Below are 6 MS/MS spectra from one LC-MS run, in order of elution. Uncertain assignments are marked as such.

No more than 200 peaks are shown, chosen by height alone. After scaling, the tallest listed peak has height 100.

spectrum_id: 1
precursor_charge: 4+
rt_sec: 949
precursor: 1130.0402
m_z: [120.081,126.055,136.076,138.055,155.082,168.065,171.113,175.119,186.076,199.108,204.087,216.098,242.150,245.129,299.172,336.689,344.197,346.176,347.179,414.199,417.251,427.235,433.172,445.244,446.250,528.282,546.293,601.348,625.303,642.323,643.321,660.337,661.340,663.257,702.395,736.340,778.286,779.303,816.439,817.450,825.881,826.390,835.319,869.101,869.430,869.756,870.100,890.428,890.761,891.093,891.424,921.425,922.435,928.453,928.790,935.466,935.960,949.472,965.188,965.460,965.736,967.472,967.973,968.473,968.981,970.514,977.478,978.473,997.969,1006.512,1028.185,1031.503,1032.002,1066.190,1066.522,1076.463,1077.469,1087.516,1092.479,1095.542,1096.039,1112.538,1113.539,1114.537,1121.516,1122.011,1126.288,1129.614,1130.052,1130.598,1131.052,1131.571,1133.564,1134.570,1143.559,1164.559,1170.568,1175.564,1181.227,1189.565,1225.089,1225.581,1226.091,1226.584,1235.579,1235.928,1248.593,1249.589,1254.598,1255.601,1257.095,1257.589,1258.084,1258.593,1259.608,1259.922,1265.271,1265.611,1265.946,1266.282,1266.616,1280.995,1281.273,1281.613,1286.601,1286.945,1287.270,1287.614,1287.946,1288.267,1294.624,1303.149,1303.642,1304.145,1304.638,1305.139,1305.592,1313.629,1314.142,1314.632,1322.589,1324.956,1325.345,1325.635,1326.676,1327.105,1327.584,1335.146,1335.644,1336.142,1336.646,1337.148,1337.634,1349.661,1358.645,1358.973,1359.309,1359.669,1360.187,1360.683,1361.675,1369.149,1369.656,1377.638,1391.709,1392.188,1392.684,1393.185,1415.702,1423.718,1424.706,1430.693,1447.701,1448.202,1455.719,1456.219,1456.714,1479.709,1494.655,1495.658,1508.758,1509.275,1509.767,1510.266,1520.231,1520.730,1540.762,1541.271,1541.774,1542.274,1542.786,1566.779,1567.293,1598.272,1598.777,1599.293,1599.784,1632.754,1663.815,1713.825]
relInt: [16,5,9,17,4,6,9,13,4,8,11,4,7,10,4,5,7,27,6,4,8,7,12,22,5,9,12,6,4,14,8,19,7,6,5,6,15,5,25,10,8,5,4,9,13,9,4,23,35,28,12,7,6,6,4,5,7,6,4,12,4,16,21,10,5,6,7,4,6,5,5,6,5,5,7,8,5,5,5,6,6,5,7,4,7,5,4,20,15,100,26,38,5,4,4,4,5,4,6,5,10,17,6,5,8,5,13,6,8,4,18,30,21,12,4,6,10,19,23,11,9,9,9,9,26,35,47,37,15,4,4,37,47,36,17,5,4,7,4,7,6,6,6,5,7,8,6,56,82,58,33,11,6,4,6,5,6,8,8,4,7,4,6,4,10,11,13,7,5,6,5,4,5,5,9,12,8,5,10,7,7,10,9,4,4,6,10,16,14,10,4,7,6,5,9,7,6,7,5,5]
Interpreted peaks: y1 +R (175.119) | y5^2 (336.689) | y16^2 (967.472) | y17^2 +Q (1031.503) | y18^2 +Q (1095.542) | y22^2 (1286.601) | y23^2 +P (1335.146) | y23^3 (890.428) | y25^2 +QL (1455.719) | y27^2 +GI (1540.762) | y28^2 +N(+0.98) (1598.272) | b2 +TP (199.108) | b3 +F (346.176) | b4 +V (445.244) | b5 +T (546.293) | b6 +N (660.337) | b9 +PGY (977.478) | b12 +DTE (1322.589) | b14 +N(+0.98)G (1494.655) | y11-H2O (1447.701) | y13-H2O (1632.754) | y16-CH4SO^2 (935.466) | y25-CH4SO^2 (1423.718) | y27-CH4SO^2 (1508.758) | b4-H2O (427.235) | b5-H2O (528.282) | b6-H2O (642.323) | a2 (171.113) | a4 (417.251) | int GIQ (299.172) | int PFV (344.197) | int N(+0.98)GIQ (414.199) | int PGYD (433.172) | immonium F (120.081) | immonium Y (136.076) | b3 13C (347.179) | b4 13C (446.250) | b6 13C (661.340) | y23^3 13C (890.761) | y23^3 13C2 (891.093) | y23^3 13C3 (891.424) | y16-CH4SO^2 13C (935.960) | y16^2 13C (967.973) | y16^2 13C2 (968.473) | y16^2 13C3 (968.981) | b9 13C (978.473) | y17^2 13C (1032.002) | y18^2 13C (1096.039) | y23^2 13C (1335.644) | y23^2 13C2 (1336.142) | y23^2 13C3 (1336.646) | y25^2 13C (1456.219) | y25^2 13C2 (1456.714) | b14 13C (1495.658) | y27^2 13C (1541.271) | y27^2 13C2 (1541.774) | y27^2 13C3 (1542.274) | y28^2 13C (1598.777)
Peptide candidates: {"TPFVTNPGYDTEN(+0.98)GIQLPGTSHQQPSVGQQM(+15.99)IFEEHGFRR": "70%", "TPFVTNPGYDTENGIQLPGTSHQQPSVGQQM(+15.99)IFEEHGFRR with an M+1 precursor": "15%"}
Precursor neutral mass: 4516.132 Da

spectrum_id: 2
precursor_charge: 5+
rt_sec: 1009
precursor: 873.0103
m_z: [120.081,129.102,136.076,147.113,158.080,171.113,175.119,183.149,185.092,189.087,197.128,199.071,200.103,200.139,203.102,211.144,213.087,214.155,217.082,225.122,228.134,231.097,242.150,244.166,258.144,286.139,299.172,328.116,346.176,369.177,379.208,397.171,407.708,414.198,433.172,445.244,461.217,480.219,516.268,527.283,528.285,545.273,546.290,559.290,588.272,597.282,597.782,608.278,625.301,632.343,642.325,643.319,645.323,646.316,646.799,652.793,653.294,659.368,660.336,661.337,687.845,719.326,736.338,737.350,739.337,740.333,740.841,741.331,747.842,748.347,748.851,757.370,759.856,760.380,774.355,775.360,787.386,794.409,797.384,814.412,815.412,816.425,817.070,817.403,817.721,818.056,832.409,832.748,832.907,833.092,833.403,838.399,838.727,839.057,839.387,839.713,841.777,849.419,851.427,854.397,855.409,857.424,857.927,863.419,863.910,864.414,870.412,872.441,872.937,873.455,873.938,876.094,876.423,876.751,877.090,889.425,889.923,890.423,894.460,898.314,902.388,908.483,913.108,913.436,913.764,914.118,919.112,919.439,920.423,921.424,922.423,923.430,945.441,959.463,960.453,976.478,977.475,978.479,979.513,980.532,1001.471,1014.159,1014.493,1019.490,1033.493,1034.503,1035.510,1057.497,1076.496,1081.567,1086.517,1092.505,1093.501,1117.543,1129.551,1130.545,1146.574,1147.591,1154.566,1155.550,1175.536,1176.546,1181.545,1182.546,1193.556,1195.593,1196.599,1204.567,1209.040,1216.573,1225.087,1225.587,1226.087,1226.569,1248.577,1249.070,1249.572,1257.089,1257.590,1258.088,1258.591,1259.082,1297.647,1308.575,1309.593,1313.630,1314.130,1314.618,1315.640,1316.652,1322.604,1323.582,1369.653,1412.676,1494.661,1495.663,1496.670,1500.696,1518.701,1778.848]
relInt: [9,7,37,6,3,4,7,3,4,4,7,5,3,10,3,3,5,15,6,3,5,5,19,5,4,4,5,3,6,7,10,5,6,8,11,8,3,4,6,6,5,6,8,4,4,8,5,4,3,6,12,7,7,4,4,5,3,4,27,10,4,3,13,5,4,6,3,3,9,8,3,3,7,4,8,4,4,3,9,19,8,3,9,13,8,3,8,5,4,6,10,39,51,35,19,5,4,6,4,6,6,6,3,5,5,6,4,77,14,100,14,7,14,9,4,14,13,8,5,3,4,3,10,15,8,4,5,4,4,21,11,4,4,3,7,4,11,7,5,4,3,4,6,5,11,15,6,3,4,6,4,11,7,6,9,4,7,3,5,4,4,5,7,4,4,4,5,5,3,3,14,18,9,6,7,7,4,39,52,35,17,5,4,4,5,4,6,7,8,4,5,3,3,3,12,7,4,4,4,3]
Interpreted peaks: y1 +R (175.119) | y3 +GF (379.208) | y4 +H (516.268) | y5 +E (645.323) | y6 +E (774.355) | y7 +F (921.424) | y7^2 (461.217) | y8 +I (1034.503) | y9 +M(+15.99) (1181.545) | y10 +Q (1309.593) | y11^2 +Q (719.326) | y12^2 +G (747.842) | y13^2 +V (797.384) | y15^2 +PS (889.425) | y22^2 (1257.089) | y22^3 (838.399) | y23^2 +L (1313.630) | y23^3 (876.094) | b3 +TPF (346.176) | b4 +V (445.244) | b5 +T (546.290) | b6 +N (660.336) | b8 +PG (814.412) | b9 +Y (977.475) | b10 +D (1092.505) | b11 +T (1193.556) | b12 +E (1322.604) | b14 +N(+0.98)G (1494.661) | y9-CH4SO (1117.543) | y10-NH3^2 (646.799) | y12-NH3^2 (739.337) | y15-CH4SO^2 (857.424) | y22-CH4SO^2 (1225.087) | y22-NH3^2 (1248.577) | b6-H2O (642.325) | b6-NH3 (643.319) | b9-H2O (959.463) | b9-NH3 (960.453) | b11-H2O (1175.536) | b11-NH3 (1176.546) | b22-H2O^2 (1155.550) | a2 (171.113) | a6 (632.343) | int LP-CO (183.149) | int PS (185.092) | int TS (189.087) | int DT-H2O (199.071) | int TE-CO (203.102) | int LP (211.144) | int TE-H2O (213.087) | int IQ-CO (214.155) | int DT (217.082) | int TE (231.097) | int IQ (242.150) | int N(+0.98)GI (286.139) | int GIQ (299.172) | int N(+0.98)GIQ (414.198) | int PGYD (433.172) | int PGTSH (480.219) | int PFVTN (559.290) | int PGTSHQ (608.278) | immonium F (120.081) | immonium Y (136.076) | b6 13C (661.337) | y12^2 13C (748.347) | y12^2 13C2 (748.851) | y6 13C (775.360) | b8 13C (815.412) | y22^3 13C (838.727) | y22^3 13C2 (839.057) | y22^3 13C3 (839.387) | y15-CH4SO^2 13C (857.927) | y23^3 13C (876.423) | y23^3 13C2 (876.751) | y23^3 13C3 (877.090) | y15^2 13C (889.923) | y15^2 13C2 (890.423) | y7 13C (922.423) | y7 13C2 (923.430) | b9 13C (978.479) | y8 13C (1035.510) | b10 13C (1093.501) | y9 13C (1182.546) | y22-CH4SO^2 13C (1225.587) | y22-CH4SO^2 13C2 (1226.087) | y22-NH3^2 13C (1249.070) | y22-NH3^2 13C2 (1249.572) | y22^2 13C (1257.590) | y22^2 13C2 (1258.088) | y22^2 13C3 (1258.591) | y23^2 13C (1314.130) | b14 13C (1495.663) | b14 13C2 (1496.670)
Peptide candidates: {"TPFVTNPGYDTEN(+0.98)GIQLPGTSHQQPSVGQQM(+15.99)IFEEHGFR": "75%", "TPFVTNPGYDTENGIQLPGTSHQQPSVGQQM(+15.99)IFEEHGFR with an M+1 precursor": "10%", "TPFVTNPGYDTENGIQ(+0.98)LPGTSHQQPSVGQQM(+15.99)IFEEHGFR": "5%"}
Precursor neutral mass: 4360.015 Da

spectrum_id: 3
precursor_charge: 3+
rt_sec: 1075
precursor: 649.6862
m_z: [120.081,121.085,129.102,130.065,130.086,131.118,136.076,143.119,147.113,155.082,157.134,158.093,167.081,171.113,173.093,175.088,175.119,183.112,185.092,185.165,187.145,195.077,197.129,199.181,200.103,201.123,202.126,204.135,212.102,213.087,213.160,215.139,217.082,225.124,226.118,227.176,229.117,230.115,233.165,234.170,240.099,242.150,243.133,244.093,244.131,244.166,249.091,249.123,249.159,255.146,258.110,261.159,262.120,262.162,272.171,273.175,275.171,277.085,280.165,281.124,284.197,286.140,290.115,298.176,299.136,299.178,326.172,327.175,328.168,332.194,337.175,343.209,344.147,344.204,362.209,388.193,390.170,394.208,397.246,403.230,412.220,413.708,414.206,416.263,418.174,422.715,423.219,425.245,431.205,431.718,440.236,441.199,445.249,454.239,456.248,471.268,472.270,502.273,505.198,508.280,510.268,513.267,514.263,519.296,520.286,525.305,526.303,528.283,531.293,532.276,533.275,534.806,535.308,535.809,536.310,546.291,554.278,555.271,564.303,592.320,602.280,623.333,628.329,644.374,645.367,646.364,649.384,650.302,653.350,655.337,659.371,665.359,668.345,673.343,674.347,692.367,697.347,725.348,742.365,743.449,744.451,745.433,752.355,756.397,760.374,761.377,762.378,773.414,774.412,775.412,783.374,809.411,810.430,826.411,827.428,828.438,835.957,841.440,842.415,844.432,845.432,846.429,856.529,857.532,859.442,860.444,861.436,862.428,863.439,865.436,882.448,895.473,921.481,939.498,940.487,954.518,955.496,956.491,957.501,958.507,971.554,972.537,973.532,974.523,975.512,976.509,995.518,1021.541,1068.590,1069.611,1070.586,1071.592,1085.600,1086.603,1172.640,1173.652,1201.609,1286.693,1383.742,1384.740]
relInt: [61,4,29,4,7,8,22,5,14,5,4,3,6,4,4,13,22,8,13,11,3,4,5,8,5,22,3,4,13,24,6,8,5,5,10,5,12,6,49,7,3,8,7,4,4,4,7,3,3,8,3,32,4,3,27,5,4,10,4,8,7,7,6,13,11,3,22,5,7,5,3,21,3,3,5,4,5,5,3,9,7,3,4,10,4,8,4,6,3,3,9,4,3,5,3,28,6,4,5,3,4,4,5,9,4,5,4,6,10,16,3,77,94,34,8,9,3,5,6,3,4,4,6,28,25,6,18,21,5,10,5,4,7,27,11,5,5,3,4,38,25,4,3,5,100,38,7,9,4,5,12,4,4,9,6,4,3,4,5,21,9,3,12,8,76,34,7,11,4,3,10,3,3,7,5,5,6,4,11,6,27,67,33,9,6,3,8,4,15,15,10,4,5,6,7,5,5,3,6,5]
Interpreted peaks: y1 +R (175.119) | y2 +P (272.171) | y3 +A (343.209) | y4 +Q (471.268) | y5 +W(+15.99) (673.343) | y5^2 (337.175) | y6 +S (760.374) | y7 +V (859.442) | y8 +L (972.537) | y9 +L (1085.600) | y10 +S (1172.640) | y11 +N (1286.693) | y12 +P (1383.742) | y12^2 (692.367) | b2 +FL (261.159) | b3 +T (362.209) | b5 +TT (564.303) | b8 +PNS (862.428) | b9 +L (975.512) | y1-NH3 (158.093) | y2-NH3 (255.146) | y4-NH3 (454.239) | y6-H2O (742.365) | y7-H2O (841.440) | y7-NH3 (842.415) | y8-H2O (954.518) | y8-NH3 (955.496) | y9-NH3 (1068.590) | b4-H2O (445.249) | b5-H2O (546.291) | b8-H2O (844.432) | b9-H2O (957.501) | b10-H2O (1070.586) | a2 (233.165) | a5 (536.310) | int SL-H2O (183.112) | int LV-CO (185.165) | int LT-CO (187.145) | int LT-H2O (197.129) | int LL-CO (199.181) | int QA (200.103) | int SL (201.123) | int PN (212.102) | int LV (213.160) | int LT (215.139) | int LL (227.176) | int SW(+15.99)-CO (262.120) | int PNS-H2O (281.124) | int SW(+15.99) (290.115) | int PNS (299.136) | int PNSL (412.220) | int SW(+15.99)Q (418.174) | int PNSLL (525.305) | immonium F (120.081) | immonium F 13C (121.085) | int SL 13C (202.126) | a2 13C (234.170) | b2 13C (262.162) | y2 13C (273.175) | y4 13C (472.270) | y5 13C (674.347) | y6 13C (761.377) | y6 13C2 (762.378) | b8-H2O 13C (845.432) | b8-H2O 13C2 (846.429) | y7 13C (860.444) | b8 13C (863.439) | y8-NH3 13C (956.491) | b9-H2O 13C (958.507) | b9 13C (976.509) | b10-H2O 13C (1071.592) | y10 13C (1173.652) | y12 13C (1384.740)
Peptide candidates: {"FLTTTPNSLLVSW(+15.99)QAPR": "90%"}
Modified residues: oxidation on W13
Formula: C89H139N23O26
Precursor mass error: +5.4 ppm
Precursor neutral mass: 1946.037 Da

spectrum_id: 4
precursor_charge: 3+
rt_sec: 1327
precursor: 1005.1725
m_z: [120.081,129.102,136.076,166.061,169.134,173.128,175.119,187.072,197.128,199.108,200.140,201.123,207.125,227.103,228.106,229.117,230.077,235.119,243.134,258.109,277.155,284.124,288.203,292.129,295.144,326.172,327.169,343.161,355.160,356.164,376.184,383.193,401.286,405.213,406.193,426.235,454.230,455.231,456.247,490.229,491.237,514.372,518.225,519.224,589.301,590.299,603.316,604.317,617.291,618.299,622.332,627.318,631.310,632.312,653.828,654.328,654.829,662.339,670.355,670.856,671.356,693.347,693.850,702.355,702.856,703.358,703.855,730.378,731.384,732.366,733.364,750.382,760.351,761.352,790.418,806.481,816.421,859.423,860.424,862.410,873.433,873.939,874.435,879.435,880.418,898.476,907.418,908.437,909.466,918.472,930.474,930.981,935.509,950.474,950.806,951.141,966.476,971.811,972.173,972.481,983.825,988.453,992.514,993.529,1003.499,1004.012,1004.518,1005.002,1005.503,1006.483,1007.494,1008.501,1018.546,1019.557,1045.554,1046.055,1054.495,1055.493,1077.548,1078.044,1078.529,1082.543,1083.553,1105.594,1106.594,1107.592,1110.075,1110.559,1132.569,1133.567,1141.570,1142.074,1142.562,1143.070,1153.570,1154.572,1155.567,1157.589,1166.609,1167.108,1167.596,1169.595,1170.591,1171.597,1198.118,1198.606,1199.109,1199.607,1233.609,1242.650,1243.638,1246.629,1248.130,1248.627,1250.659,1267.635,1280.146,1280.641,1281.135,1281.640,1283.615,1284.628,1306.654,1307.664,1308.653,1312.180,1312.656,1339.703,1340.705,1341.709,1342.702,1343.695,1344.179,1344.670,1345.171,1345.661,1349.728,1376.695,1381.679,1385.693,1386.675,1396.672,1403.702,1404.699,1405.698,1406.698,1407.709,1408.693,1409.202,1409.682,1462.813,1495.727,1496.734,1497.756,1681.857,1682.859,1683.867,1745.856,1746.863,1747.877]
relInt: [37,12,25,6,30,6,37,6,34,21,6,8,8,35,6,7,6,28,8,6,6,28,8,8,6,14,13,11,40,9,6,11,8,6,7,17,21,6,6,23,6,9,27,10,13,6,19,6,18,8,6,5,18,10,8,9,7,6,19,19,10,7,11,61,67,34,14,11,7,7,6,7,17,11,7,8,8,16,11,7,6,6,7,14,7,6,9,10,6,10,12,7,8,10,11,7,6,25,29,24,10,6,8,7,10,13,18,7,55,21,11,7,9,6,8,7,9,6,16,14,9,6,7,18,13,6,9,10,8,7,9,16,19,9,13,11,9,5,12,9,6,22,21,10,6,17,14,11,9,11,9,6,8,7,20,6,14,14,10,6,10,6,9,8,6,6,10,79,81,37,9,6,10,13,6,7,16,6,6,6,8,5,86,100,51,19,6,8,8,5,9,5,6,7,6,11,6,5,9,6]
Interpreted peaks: y1 +R (175.119) | y2 +I (288.203) | y3 +L (401.286) | y4 +I (514.372) | y6 +YE (806.481) | y7 +E (935.509) | y8 +M(+15.99) (1082.543) | y9 +S (1169.595) | y10 +H (1306.654) | y10^2 (653.828) | y11 +P (1403.702) | y11^2 (702.355) | y13^2 +N(+0.98)I (816.421) | y14 +D (1746.863) | y15^2 +I (930.474) | y17^2 +FF (1077.548) | y18^2 +E (1142.074) | y19^2 +L (1198.606) | y20^2 +Y (1280.146) | y22^2 +GA (1344.179) | y23^2 +E (1408.693) | y24^3 +P (971.811) | b2 +VP (197.128) | b3 +E (326.172) | b4 +G (383.193) | b5 +A (454.230) | b6 +Y (617.291) | b7 +L (730.378) | b8 +E (859.423) | b10 +FF (1153.570) | b12 +ID (1381.679) | y9-CH4SO (1105.594) | y10-CH4SO (1242.650) | y11-CH4SO (1339.703) | y11-H2O (1385.693) | y11-NH3 (1386.675) | y11-CH4SO^2 (670.355) | y11-H2O^2 (693.347) | y11-NH3^2 (693.850) | y12-NH3^2 (750.382) | y19-CH4SO^2 (1166.609) | y20-CH4SO^2 (1248.130) | a2 (169.134) | a5 (426.235) | a6 (589.301) | int EGA (258.109) | int PEG (284.124) | int GAY (292.129) | int PEGA (355.160) | int GAYL (405.213) | int PEGAY (518.225) | int PEGAYL (631.310) | immonium F (120.081) | immonium Y (136.076) | int PEGA 13C (356.164) | b5 13C (455.231) | int PEGAY 13C (519.224) | a6 13C (590.299) | b6 13C (618.299) | int PEGAYL 13C (632.312) | y10^2 13C (654.328) | y10^2 13C2 (654.829) | y11-CH4SO^2 13C (670.856) | y11-CH4SO^2 13C2 (671.356) | y11^2 13C (702.856) | y11^2 13C2 (703.358) | y11^2 13C3 (703.855) | b7 13C (731.384) | b8 13C (860.424) | y15^2 13C (930.981) | y17^2 13C (1078.044) | y8 13C (1083.553) | y9-CH4SO 13C (1106.594) | y9-CH4SO 13C2 (1107.592) | b10 13C (1154.572) | b10 13C2 (1155.567) | y19-CH4SO^2 13C (1167.108) | y9 13C (1170.591) | y9 13C2 (1171.597) | y19^2 13C (1199.109) | y19^2 13C2 (1199.607) | y20-CH4SO^2 13C (1248.627) | y20^2 13C (1280.641) | y20^2 13C2 (1281.135) | y20^2 13C3 (1281.640) | y10 13C (1307.664) | y11-CH4SO 13C (1340.705) | y11-CH4SO 13C2 (1341.709) | y11-CH4SO 13C3 (1342.702) | y22^2 13C (1344.670) | y22^2 13C2 (1345.171) | y11 13C (1404.699) | y11 13C2 (1405.698) | y11 13C3 (1406.698) | y23^2 13C (1409.202) | y14 13C (1747.877)
Peptide candidates: {"VPEGAYLEFFIDN(+0.98)IPHSM(+15.99)EYEILIR with an M+1 precursor": "90%"}
Modified residues: deamidation on N13 and oxidation on M18
Formula: C140H206N30O42S
Precursor neutral mass: 3012.496 Da (M+1 peak)

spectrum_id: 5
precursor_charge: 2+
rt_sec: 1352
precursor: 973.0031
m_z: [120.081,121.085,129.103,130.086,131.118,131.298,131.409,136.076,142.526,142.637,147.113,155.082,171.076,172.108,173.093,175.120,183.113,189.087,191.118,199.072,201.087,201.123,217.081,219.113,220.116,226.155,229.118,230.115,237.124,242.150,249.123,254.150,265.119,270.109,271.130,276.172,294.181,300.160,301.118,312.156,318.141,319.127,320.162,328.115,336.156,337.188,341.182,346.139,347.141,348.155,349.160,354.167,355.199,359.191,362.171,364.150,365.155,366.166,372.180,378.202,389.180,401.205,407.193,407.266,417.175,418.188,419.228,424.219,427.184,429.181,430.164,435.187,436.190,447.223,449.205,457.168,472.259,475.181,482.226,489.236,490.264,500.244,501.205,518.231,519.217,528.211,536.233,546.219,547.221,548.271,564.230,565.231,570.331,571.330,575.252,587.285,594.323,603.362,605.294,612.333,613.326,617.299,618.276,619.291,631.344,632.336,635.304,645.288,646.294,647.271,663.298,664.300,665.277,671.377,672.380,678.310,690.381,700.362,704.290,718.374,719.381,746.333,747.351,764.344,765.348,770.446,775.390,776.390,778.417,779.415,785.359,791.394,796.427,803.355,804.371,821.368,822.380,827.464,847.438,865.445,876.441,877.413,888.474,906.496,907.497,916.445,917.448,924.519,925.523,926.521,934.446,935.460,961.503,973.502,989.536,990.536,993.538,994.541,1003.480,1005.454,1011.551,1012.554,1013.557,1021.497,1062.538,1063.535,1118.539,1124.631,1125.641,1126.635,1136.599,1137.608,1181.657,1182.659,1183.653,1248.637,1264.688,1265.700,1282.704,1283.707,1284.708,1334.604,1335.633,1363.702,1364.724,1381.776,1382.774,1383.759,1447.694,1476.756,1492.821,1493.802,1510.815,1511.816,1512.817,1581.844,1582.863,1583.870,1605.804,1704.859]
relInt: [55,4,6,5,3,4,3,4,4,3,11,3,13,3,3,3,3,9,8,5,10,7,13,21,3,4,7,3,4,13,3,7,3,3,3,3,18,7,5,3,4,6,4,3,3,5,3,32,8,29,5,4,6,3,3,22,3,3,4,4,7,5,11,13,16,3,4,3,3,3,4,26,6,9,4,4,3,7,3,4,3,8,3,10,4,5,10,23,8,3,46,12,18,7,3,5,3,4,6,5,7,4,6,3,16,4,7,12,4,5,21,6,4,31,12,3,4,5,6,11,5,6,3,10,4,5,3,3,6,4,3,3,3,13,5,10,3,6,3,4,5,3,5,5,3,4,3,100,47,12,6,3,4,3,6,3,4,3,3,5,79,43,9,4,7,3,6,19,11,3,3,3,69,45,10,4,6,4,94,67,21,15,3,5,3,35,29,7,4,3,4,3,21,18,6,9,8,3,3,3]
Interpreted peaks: y1 +K (147.113) | y2 +F (294.181) | y3 +L (407.266) | y4 +Y (570.331) | y5 +T (671.377) | y6 +V (770.446) | y7 +G (827.464) | y8 +P (924.519) | y9 +S (1011.551) | y10 +L (1124.631) | y11 +G (1181.657) | y12 +T (1282.704) | y13 +V (1381.776) | y14 +E (1510.815) | y15 +A (1581.844) | b2 +N(+0.98)T (217.081) | b3 +F (364.150) | b4 +A (435.187) | b5 +E (564.230) | b6 +V (663.298) | b7 +T (764.344) | b8 +G (821.368) | b9 +L (934.446) | b11 +SP (1118.539) | y1-H2O (129.103) | y1-NH3 (130.086) | y2-H2O (276.172) | y9-H2O (993.538) | y12-H2O (1264.688) | y14-NH3 (1493.802) | b2-H2O (199.072) | b3-H2O (346.139) | b4-H2O (417.175) | b5-H2O (546.219) | b6-H2O (645.288) | b7-H2O (746.333) | b8-H2O (803.355) | b9-H2O (916.445) | b10-H2O (1003.480) | a2 (189.087) | a3 (336.156) | a4 (407.193) | a5 (536.233) | a6 (635.304) | int PG (155.082) | int AE-CO (173.093) | int VT-H2O (183.113) | int FA-CO (191.118) | int AE (201.087) | int VT (201.123) | int FA (219.113) | int EV (229.118) | int TY-CO (237.124) | int TF (249.123) | int PGV (254.150) | int TY (265.119) | int TFA (320.162) | int SPGV (341.182) | int FAE (348.155) | int GLSP (355.199) | int TGLS (359.191) | int TYL (378.202) | int AEVT (401.205) | int FAEV (447.223) | int TFAE (449.205) | int PGVTYL (631.344) | immonium F (120.081) | immonium Y (136.076) | immonium F 13C (121.085) | int FA 13C (220.116) | b3-H2O 13C (347.141) | int FAE 13C (349.160) | b3 13C (365.155) | b4 13C (436.190) | b5-H2O 13C (547.221) | b5 13C (565.231) | y4 13C (571.330) | b6-H2O 13C (646.294) | b6 13C (664.300) | y5 13C (672.380) | b7 13C (765.348) | b9-H2O 13C (917.448) | y8 13C (925.523) | y8 13C2 (926.521) | y9-H2O 13C (994.541) | y9 13C (1012.554) | y9 13C2 (1013.557) | y10 13C (1125.641) | y10 13C2 (1126.635) | y11 13C (1182.659) | y11 13C2 (1183.653) | y12-H2O 13C (1265.700) | y12 13C (1283.707) | y12 13C2 (1284.708) | y13 13C (1382.774) | y14 13C (1511.816) | y14 13C2 (1512.817)
Peptide candidates: {"N(+0.98)TFAEVTGLSPGVTYLFK": "99%"}
Modified residues: deamidation on N1
Formula: C91H137N19O28
Precursor mass error: +1.9 ppm
Precursor neutral mass: 1943.992 Da

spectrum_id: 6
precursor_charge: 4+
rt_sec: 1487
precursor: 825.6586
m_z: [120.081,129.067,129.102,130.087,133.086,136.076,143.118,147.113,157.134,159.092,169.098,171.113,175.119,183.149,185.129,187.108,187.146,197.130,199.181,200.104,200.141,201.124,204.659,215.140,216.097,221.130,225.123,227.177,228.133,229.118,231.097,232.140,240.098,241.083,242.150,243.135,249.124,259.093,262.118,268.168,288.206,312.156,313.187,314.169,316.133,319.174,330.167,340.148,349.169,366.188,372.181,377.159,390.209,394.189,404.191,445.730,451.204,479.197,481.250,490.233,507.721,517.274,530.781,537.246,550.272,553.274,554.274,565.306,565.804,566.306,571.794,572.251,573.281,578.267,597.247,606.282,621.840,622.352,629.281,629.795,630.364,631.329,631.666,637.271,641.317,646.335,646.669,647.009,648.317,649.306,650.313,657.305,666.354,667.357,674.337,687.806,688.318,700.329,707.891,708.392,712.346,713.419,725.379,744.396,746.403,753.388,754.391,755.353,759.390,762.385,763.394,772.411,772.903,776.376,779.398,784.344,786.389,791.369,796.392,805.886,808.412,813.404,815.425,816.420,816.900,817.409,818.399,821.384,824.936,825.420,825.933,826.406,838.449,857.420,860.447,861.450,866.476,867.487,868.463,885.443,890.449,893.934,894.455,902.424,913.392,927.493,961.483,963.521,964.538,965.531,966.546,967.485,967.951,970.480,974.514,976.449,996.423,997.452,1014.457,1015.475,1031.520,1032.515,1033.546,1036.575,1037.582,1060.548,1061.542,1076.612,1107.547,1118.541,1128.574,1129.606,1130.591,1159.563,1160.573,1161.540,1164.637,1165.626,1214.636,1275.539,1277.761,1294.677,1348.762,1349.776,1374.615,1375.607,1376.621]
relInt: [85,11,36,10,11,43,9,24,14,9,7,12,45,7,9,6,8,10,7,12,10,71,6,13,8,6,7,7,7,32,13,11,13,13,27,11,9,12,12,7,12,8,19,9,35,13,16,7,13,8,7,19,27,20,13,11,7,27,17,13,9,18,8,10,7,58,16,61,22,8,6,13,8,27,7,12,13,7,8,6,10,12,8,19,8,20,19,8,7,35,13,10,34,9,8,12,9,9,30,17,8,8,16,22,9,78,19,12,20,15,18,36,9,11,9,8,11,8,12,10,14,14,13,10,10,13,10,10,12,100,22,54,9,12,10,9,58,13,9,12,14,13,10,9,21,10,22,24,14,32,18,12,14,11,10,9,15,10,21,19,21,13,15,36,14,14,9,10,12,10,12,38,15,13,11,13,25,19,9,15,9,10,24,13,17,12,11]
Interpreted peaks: y1 +R (175.119) | y2 +G (232.140) | y3 +S (319.174) | y4 +A (390.209) | y5 +Y (553.274) | y6 +L (666.354) | y7 +S (753.388) | y8 +L (866.476) | y9 +V (965.531) | y10 +A (1036.575) | y11 +Q (1164.637) | y13 +AI (1348.762) | y18^2 (963.521) | b5 (637.271) | b6 +F (784.344) | b7 +E (913.392) | b10 +TFN (1275.539) | b11 +V (1374.615) | y12-H2O^2 (630.364) | b8-H2O (996.423) | int ASG (216.097) | int VPA (268.168) | int AIQ (313.187) | int PAM(+15.99) (316.133) | int PAM(+15.99)Y (479.197) | int PAM(+15.99)YV (578.267) | int PAM(+15.99)YVA (649.306) | immonium F (120.081) | immonium Y (136.076) | y5 13C (554.274) | int PAM(+15.99)YVA 13C (650.313) | y6 13C (667.357) | y7 13C (754.391) | y8 13C (867.487) | y10 13C (1037.582) | y13 13C (1349.776) | b11 13C (1375.607) | b11 13C2 (1376.621)
Peptide candidates: {"M(+31.99)TQIMFETFNVPAM(+15.99)YVAIQAVLSLYASGR": "40%", "MTQIM(+31.99)FETFNVPAM(+15.99)YVAIQAVLSLYASGR": "40%", "M(+31.99)TQIMFETFNVP(+15.99)AMYVAIQAVLSLYASGR": "10%"}
Precursor neutral mass: 3298.605 Da

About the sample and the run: Proteins were subjected to digestion with trypsin. Fragmentation was carried out by HCD.